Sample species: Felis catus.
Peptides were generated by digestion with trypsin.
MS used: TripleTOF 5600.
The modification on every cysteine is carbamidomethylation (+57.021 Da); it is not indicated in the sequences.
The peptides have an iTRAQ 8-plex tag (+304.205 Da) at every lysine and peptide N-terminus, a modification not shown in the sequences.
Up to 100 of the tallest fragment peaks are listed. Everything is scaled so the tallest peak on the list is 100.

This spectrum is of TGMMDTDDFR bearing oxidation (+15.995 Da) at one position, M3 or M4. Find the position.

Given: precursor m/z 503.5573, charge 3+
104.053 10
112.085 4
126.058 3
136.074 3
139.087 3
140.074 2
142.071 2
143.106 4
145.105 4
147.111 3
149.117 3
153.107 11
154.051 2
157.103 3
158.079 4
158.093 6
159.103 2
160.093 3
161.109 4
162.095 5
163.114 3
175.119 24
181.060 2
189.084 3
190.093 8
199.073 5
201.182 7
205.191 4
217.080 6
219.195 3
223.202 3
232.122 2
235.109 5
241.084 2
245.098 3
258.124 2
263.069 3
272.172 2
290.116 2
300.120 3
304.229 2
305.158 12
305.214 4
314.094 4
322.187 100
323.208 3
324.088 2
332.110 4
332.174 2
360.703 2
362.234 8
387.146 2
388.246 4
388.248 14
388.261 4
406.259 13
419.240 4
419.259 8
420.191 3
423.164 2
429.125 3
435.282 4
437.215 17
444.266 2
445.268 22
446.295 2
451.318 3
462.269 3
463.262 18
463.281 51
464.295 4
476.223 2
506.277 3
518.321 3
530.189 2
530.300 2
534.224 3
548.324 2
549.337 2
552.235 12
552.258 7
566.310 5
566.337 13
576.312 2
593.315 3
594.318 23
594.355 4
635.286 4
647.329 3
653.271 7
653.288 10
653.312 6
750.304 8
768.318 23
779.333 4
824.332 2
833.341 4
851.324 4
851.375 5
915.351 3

Ion evidence (b(3) at 594.318 and y(7) at 915.351) fits M4, not M3. Position of the modification: M4. Written out: TGMM[+15.9949]DTDDFR.

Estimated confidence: confident
Peak assignments: 104.053 immonium M | 158.093 y(1)-17 | 175.119 y(1) | 217.080 int DT | 263.069 int M[+15.9949]D | 305.158 y(2)-17 | 305.214 tag ion | 322.187 y(2) | 332.110 int DTD | 406.259 b(1) | 420.191 y(3)-17 | 435.282 a(2) | 437.215 y(3) | 445.268 b(2)-18 | 463.281 b(2) | 534.224 y(4)-18 | 552.235 y(4) | 576.312 b(3)-18 | 594.318 b(3) | 653.288 y(5) | 750.304 y(6)-18 | 768.318 y(6) | 915.351 y(7)